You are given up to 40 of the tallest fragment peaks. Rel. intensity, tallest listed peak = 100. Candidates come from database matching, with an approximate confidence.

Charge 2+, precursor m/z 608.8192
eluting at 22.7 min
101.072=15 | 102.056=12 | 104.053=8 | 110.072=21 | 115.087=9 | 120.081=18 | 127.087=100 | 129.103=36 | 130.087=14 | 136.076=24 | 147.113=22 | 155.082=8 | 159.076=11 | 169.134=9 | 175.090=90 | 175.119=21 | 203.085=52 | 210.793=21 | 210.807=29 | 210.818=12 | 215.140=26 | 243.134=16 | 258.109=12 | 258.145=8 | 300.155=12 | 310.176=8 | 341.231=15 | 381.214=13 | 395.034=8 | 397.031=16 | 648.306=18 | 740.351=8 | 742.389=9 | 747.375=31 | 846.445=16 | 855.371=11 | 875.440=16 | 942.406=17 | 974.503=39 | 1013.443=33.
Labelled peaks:
Imm-E	102.06
y1	175.12
a2	215.14
b2	243.13
internal EGA	258.11
b3	300.16
y6	648.31
y7	747.38
y8	846.45
y10	974.50
Peptide: IEGAVVNTNSGR - very high, 99%
Theoretical neutral mass: 1215.6208 Da | Precursor mass error: +2.5 ppm | Intensity explained: 24% | Observed mass: 1215.624 Da

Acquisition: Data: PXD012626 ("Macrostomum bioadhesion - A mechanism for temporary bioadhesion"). The sample under study is from Macrostomum lignano. Experimental condition: strain: DV1; material: tail tissue; extract: deglycosylated. The peptides come from proteins digested with trypsin. Recorded with HCD fragmentation (instrument: Q Exactive).